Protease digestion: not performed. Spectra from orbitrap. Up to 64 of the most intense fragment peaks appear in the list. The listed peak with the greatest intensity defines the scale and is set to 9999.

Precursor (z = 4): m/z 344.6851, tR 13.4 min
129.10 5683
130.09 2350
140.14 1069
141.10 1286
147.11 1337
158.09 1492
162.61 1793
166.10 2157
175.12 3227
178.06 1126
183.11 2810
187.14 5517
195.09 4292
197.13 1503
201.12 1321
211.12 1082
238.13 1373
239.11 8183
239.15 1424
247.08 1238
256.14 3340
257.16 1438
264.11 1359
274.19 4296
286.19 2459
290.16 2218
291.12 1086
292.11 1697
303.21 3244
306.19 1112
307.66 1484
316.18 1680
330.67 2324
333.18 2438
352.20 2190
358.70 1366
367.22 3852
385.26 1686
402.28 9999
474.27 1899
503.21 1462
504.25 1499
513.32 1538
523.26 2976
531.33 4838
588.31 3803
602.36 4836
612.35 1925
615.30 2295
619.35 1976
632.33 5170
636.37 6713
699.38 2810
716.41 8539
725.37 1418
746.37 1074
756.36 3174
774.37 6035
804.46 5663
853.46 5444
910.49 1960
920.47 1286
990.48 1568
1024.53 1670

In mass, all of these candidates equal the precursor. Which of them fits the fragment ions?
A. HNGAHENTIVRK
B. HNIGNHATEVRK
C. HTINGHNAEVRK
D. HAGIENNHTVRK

C

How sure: confident, 99%
Interpreted peaks: y_3 = 402.28, y_6 = 716.41, b_2 = 239.11, b_7 = 774.37, y_1-H2O = 129.10, y_7 = 853.46, y_4 = 531.33, y_5 = 602.36, int. GH = 195.09, y_2 = 303.21, b_7-H2O = 756.36, b_5 = 523.26, y_6-NH3 = 699.38, y_2-NH3 = 286.19, y_1-NH3 = 130.09, b_6 2+ = 330.67, b_3 = 352.20, y_8 = 910.49, y_3-NH3 = 385.26, y_9 = 1024.53, y_4-H2O = 513.32, y_9-NH3 2+ = 504.25, y_4-H2O 2+ = 257.16, y_6 2+ = 358.70, y_1 = 147.11, a_2 = 211.12, a_7 = 746.37